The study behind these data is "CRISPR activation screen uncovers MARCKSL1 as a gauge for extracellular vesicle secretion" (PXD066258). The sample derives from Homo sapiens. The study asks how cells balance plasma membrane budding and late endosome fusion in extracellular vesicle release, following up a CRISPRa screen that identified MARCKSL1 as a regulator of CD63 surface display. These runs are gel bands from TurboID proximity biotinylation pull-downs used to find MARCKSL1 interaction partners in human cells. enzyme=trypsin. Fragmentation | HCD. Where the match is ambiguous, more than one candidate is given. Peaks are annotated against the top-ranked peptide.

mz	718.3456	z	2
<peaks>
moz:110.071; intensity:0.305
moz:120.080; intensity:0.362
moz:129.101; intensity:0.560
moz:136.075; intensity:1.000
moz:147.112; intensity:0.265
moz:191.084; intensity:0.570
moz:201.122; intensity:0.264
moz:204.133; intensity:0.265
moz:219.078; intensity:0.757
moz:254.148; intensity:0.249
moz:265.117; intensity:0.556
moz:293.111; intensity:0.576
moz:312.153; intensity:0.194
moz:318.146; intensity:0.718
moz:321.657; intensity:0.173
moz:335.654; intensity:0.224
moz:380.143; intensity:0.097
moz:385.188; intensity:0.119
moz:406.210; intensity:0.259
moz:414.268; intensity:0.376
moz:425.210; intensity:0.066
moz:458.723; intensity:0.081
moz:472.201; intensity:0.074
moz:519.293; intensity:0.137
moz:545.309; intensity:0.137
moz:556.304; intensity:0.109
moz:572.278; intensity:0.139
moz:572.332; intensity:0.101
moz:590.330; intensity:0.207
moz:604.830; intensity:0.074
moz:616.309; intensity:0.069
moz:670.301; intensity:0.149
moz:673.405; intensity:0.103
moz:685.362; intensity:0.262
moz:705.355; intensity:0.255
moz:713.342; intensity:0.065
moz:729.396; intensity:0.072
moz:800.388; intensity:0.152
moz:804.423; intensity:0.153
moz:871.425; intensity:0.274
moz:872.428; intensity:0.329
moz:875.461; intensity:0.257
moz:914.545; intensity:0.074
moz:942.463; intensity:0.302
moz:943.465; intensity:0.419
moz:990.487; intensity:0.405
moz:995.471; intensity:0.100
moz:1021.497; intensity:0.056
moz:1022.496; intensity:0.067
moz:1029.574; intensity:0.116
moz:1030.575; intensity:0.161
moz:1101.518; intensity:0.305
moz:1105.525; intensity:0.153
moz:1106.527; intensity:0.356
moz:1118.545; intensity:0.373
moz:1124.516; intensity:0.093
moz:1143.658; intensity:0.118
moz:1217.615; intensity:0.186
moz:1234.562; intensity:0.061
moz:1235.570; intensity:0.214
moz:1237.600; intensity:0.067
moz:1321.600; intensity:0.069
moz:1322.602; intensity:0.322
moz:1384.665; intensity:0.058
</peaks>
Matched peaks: 147.112: y1; 406.210: y3; 519.293: y4; 590.330: y5; 705.355: y6; 804.423: y7; 875.461: y8; 990.487: y9; 1118.545: y10; 1217.615: y11; 219.078: b2; 318.146: b3; 129.101: y1-H2O; 1101.518: y10-NH3; 254.148: b3-CH4SO; 191.084: a2
Peptide: M(ox)AVQDAVDALMQK (confidence 0.99)
Modifications: oxidation on M1
Chemical formula: C59H102N16O21S2
Monoisotopic mass: 1434.6847 Da
Mass error: -5.6 ppm
Share of listed intensity explained: 37%
Bond coverage: 10 of 12
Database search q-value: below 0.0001
From protein: Ran GTPase-activating protein 1 (RANGAP1, P46060)
Residues: 488-500
Taxon: Homo sapiens
Precursor neutral mass: 1434.677 Da
Stretches of unproven order: M1-A2, M11-Q12